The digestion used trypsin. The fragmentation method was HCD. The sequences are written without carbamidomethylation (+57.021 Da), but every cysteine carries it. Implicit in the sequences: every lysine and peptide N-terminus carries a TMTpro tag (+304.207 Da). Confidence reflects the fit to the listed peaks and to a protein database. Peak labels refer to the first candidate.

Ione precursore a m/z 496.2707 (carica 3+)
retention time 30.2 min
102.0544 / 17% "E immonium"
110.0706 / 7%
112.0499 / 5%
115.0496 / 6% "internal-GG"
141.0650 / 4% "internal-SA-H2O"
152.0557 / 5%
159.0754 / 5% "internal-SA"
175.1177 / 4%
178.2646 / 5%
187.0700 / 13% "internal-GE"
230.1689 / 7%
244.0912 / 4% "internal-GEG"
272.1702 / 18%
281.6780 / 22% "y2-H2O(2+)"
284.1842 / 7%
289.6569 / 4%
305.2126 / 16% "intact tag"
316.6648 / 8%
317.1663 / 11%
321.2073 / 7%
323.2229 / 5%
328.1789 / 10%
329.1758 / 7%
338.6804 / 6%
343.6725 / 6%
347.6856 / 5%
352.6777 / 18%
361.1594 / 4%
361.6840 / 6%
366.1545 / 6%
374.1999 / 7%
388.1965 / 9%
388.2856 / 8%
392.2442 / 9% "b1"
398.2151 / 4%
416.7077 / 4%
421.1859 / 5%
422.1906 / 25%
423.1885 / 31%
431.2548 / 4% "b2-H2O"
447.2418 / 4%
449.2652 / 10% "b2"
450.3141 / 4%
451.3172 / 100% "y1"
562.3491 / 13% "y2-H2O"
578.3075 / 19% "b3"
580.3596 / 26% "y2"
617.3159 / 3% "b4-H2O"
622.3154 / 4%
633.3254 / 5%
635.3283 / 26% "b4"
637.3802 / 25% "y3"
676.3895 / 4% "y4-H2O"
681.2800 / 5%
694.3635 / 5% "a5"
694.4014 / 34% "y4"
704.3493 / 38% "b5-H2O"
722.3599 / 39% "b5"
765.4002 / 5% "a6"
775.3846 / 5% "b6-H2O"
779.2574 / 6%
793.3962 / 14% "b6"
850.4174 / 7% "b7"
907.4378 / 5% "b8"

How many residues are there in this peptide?
Length: 10 residues.

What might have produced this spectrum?
1. SGEGSAGGEK - 99%

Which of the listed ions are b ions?
b1, b2, b3, b4, b5, b6, b7 and b8.

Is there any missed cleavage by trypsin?
No, none.

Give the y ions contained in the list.
y1, y2, y3 and y4.